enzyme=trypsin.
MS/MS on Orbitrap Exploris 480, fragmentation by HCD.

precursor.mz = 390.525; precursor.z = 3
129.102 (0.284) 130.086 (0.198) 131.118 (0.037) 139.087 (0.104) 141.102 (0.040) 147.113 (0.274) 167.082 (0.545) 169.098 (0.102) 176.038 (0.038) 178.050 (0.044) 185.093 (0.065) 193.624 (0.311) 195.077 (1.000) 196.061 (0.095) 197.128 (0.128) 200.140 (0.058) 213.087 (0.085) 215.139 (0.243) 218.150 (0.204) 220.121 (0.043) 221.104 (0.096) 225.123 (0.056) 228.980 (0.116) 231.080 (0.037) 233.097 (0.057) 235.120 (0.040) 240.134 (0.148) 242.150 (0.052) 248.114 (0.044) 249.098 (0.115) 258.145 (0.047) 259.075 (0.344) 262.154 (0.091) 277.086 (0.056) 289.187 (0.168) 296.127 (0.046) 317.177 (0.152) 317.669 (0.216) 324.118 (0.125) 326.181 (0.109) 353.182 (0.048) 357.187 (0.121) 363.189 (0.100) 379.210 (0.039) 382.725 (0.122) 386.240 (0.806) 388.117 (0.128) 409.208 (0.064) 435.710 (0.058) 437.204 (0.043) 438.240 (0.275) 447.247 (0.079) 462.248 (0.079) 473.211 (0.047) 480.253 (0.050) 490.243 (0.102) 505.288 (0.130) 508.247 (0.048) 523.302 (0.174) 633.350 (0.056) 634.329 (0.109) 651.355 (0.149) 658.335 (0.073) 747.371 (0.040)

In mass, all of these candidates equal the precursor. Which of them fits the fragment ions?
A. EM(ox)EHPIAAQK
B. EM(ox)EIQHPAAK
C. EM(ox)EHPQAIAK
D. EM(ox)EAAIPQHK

Option B, EM(ox)EIQHPAAK. b and y ion matches: 4 for A, 12 for B, 5 for C and 4 for D.

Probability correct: 99%
Fragment matches:
m/z 129.102: y1-H2O
m/z 130.086: y1-NH3
m/z 141.102: internal PA-CO
m/z 147.113: y1
m/z 169.098: internal PA
m/z 193.624: y4++
m/z 200.140: y2-H2O
m/z 213.087: b2-CH4SO
m/z 218.150: y2
m/z 235.120: internal HP
m/z 240.134: internal PAA
m/z 242.150: internal IQ
m/z 259.075: b2-H2O
m/z 262.154: y5++
m/z 277.086: b2
m/z 289.187: y3
m/z 317.669: y6-NH3++
m/z 326.181: y6++
m/z 379.210: internal IQH
m/z 382.725: y7++
m/z 386.240: y4
m/z 388.117: b3-H2O
m/z 438.240: y8-H2O++
m/z 447.247: y8++
m/z 523.302: y5
m/z 634.329: y6-NH3
m/z 651.355: y6